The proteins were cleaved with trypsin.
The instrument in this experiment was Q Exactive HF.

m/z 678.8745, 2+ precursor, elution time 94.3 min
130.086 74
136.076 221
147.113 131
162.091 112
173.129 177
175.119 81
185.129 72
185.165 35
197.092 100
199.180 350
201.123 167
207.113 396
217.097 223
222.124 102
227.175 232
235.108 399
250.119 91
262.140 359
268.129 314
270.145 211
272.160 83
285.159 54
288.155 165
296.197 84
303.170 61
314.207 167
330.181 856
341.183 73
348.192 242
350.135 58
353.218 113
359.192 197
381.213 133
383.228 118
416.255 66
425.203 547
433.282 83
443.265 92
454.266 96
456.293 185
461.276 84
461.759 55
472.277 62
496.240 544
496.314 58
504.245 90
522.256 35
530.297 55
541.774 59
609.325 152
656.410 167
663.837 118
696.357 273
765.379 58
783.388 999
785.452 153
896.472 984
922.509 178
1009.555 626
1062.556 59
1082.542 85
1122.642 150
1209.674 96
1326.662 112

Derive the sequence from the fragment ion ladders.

Neutral precursor mass: 1355.734 Da, from m/z 678.8745 at charge 2+.

The y series goes from the C-terminus, and its starting value is water plus a proton (19.018):
y1 147.113: +128.095 = K
y2 262.140: +115.027 = D
y3 425.203: +163.063 = Y
y4 496.240: +71.037 = A
y5 609.325: +113.085 = L/I
y6 696.357: +87.032 = S
y7 783.388: +87.031 = S
y8 896.472: +113.084 = L/I
y9 1009.555: +113.083 = L/I
y10 1122.642: +113.087 = L/I
y11 1209.674: +87.032 = S
Interval from the last y ion to the full peptide (MH+): 147.07 = F

Series: b; read from: N-terminus; start: a proton (1.007):
b2 235.108: +234.101 = possibly A + Y, or F + S, or H + P (order not shown)
b3 348.192: +113.084 = L/I
b4 461.276: +113.084 = L/I

FSILLSSIAYDK, calculated mass 1355.734 Da, is the peptide that was matched. The masses do not tell L from I, so that choice is not read from the ladders.

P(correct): 0.99
Annotation: y1-NH3 (130.086), imm. Y (136.076), y1 (147.113), int. SI-CO (173.129), int. IA (185.129), int. IL-CO (199.180), int. SI (201.123), a2 (207.113), b2-H2O (217.097), int. IL (227.175), b2 (235.108), y2 (262.140), int. LSS-H2O (270.145), int. SIA (272.160), int. LSS (288.155), int. SIL-H2O (296.197), int. SIL (314.207), b3-H2O (330.181), b3 (348.192), int. AYD (350.135), int. SSIA (359.192), y3 (425.203), a4 (433.282), b4-H2O (443.265), b4 (461.276), y4 (496.240), y5 (609.325), y6 (696.357), y7-H2O (765.379), y7 (783.388), y8 (896.472), y9 (1009.555), y10 (1122.642), y11 (1209.674)